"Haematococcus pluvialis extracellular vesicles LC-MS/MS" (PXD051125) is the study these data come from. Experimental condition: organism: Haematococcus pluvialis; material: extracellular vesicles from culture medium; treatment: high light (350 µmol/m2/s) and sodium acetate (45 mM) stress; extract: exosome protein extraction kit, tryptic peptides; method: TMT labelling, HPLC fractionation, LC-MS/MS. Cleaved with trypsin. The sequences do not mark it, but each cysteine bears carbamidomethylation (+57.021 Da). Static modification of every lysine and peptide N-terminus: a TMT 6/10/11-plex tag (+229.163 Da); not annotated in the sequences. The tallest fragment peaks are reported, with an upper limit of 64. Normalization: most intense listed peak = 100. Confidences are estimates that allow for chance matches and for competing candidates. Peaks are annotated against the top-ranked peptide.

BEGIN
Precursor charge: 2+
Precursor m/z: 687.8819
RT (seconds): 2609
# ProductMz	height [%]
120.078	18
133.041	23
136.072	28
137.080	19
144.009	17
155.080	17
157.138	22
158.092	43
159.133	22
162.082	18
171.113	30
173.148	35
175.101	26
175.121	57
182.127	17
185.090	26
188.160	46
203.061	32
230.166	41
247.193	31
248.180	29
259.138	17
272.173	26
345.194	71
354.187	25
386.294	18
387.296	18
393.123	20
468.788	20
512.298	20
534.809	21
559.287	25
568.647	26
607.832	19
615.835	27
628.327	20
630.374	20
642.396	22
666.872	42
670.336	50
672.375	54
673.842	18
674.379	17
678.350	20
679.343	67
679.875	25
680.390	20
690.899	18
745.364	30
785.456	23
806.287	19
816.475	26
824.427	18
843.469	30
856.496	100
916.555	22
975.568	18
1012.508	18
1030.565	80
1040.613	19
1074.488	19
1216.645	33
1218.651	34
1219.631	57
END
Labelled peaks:
175.121: y_1
816.475: y_7
1030.565: y_9
345.194: b_1
559.287: b_3
672.375: b_4
785.456: b_5
856.496: b_6
1040.613: b_8
158.092: y_1-17
133.041: Imm-C(cam)
Sequence: N[Deamidated]DVILALACR
Estimated probability: 99%
Mods: deamidation on N1 | Molecular formula: C56[13C]4H104N15[15N]O18S | Mass error: -3.4 ppm | Share of listed intensity explained: 28% | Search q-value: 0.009 | Protein: Golgi apparatus protein 1 (HaLaN_05313, A0A699YL69) | Order not fixed by the main ion series: D2-V3, L7-A8